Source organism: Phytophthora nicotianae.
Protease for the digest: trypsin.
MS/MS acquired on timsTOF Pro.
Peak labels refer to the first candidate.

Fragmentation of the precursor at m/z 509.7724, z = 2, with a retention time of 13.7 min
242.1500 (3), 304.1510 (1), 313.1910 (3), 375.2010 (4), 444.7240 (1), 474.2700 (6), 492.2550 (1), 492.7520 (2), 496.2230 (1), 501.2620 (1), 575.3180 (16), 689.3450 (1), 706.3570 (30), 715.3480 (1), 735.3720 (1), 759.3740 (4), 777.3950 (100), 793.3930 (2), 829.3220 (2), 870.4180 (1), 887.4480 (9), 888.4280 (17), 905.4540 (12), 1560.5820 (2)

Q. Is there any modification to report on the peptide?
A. Nope.

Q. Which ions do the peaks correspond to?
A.
  375.20 y3+ +AER
  474.27 y4+ +V
  575.32 y5+ +T
  706.36 y6+ +M
  777.40 y7+ +A
  905.45 y8+ +Q
  242.15 b2+ +LQ
  313.19 b3+ +A
  887.45 y8-H2O+
  888.43 y8-NH3+
  501.26 parent-NH3++

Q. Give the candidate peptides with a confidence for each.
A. LQAMTVAER, 99%